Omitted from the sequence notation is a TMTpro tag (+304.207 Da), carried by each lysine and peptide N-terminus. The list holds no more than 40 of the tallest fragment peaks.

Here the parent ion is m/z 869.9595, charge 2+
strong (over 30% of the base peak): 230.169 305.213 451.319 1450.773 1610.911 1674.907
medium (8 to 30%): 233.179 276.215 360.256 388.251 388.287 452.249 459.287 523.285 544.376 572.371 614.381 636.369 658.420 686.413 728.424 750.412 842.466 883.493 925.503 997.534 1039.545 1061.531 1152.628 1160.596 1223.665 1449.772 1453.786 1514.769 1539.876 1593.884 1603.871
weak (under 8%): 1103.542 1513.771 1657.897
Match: M(ox)ALNM(ox)NNYK, 0.99
Mods: oxidation on M1 and oxidation on M5
Molecular formula: C62[13C]14H125N15[15N]4O22S2
Monoisotopic mass: 1737.9039 Da
Source protein: LIM zinc-binding domain-containing Nebulette (Nebl, Q9DC07)
Position in protein: 37-45
Organism: Mus musculus
Residues whose order the peaks leave open: none
Fragment assignments:
y1	451.319
tag ion	305.213
y2	614.381
b4-CH4SO	686.413
b2-CH4SO	459.287
b3-CH4SO	572.371
b1	452.249
y4	842.466
y3	728.424
y5-CH4SO	925.503
y6-CH4SO	1039.545
b3	636.369
b2	523.285
y8-CH4SO	1223.665
b4	750.412
y7-CH4SO	1152.628
b7-CH4SO	1061.531
y6	1103.542

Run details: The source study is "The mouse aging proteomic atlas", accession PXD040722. Species: Mus musculus. Sample details: strain: C57BL/6J; genotype: wild type; mixed in run: ages 6, 15, 24 and 30 months. The digest was prepared with trypsin. The mass spectrometer used for acquisition was Orbitrap Fusion Lumos.